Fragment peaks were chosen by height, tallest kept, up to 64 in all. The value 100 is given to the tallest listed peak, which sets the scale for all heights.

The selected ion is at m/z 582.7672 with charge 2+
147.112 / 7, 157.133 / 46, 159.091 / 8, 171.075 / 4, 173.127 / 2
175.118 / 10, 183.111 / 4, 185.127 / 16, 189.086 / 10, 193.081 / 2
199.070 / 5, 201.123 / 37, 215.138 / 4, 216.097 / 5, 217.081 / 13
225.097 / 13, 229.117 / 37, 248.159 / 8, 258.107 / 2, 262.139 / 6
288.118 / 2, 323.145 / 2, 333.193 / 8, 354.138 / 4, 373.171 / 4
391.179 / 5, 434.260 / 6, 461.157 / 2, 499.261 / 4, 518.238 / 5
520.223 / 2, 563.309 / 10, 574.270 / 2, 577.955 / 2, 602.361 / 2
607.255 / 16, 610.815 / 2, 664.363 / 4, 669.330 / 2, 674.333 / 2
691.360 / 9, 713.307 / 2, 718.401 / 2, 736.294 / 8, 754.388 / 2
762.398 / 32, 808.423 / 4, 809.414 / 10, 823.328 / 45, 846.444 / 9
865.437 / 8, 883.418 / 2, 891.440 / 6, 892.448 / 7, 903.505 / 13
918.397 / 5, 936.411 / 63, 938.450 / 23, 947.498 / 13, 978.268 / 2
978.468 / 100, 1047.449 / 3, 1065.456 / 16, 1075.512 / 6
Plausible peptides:
  VELSESEEDK [confident, 99%]
Modified residues: none; Elemental formula: C47H77N11O23; Calculated mass: 1163.5194 Da; Precursor mass error: +0.4 ppm; Taxon: Homo sapiens; Observed mass: 1163.520 Da
Peak labels: 147.112 -> y1 | 201.123 -> a2 | 229.117 -> b2 | 262.139 -> y2 | 373.171 -> y3-18 | 391.179 -> y3 | 520.223 -> y4 | 607.255 -> y5 | 736.294 -> y6 | 823.328 -> y7 | 918.397 -> y8-18 | 936.411 -> y8 | 1047.449 -> y9-18 | 1065.456 -> y9

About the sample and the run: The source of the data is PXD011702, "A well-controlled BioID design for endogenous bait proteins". Species of origin: Homo sapiens. Experimental condition: strain: HCT116; material: cells; treatment: doxorubicin and biotin; dose: doxorubicin 1 µM; biotin 50 µM; time: 24 h; medium: McCoy's 5A with dialyzed FBS; extract: streptavidin enrichment of biotinylated proteins. Proteolytic enzyme: trypsin. These spectra were measured on Q Exactive. Charge deconvolution was applied to those fragments whose charge was readable.